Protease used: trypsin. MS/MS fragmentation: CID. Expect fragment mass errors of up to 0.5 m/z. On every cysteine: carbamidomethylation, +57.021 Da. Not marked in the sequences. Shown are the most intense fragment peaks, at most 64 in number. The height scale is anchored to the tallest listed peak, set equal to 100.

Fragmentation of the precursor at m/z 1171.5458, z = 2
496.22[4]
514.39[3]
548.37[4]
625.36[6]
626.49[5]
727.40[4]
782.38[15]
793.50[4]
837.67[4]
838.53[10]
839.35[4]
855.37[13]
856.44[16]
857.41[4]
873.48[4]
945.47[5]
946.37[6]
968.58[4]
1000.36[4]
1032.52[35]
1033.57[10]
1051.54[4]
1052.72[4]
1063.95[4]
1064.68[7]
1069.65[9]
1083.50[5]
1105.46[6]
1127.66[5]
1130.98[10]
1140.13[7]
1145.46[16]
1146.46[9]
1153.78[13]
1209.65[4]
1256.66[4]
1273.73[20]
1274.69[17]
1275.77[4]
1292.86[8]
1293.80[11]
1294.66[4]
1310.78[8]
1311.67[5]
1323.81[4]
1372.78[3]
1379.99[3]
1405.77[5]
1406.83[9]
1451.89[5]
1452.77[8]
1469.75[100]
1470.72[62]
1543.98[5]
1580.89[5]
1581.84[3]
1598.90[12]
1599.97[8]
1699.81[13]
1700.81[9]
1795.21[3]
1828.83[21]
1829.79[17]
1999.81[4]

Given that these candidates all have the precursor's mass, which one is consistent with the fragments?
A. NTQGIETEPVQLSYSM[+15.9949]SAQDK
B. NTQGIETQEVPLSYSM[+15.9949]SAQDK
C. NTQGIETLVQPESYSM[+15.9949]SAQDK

A: NTQGIETEPVQLSYSM[+15.9949]SAQDK. In terms of matched b and y ions, the counts are 18 for A, 14 for B and 13 for C.

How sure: confident, 99%
Fragment assignments: {"b5-H2O": 496.22, "b5": 514.39, "y5": 548.37, "b6-H2O": 625.36, "b7-NH3": 727.40, "y7": 782.38, "b8-H2O": 855.37, "b8-NH3": 856.44, "b8-NH3 isotope": 857.41, "b8": 873.48, "y8": 945.47, "y9": 1032.52, "y9 isotope": 1033.57, "b10-H2O": 1051.54, "b10-NH3": 1052.72, "b10": 1069.65, "y10-H2O": 1127.66, "y10": 1145.46, "y10 isotope": 1146.46, "y11-NH3": 1256.66, "y11": 1273.73, "y11 isotope": 1274.69, "b12-H2O": 1292.86, "b12-NH3": 1293.80, "b12-NH3 isotope": 1294.66, "b12": 1310.78, "b12 isotope": 1311.67, "y12": 1372.78, "y13-H2O": 1451.89, "y13-NH3": 1452.77, "y13": 1469.75, "y13 isotope": 1470.72, "b14-NH3": 1543.98, "y14-H2O": 1580.89, "y14": 1598.90, "y14 isotope": 1599.97, "y15": 1699.81, "y15 isotope": 1700.81, "y16": 1828.83, "y16 isotope": 1829.79}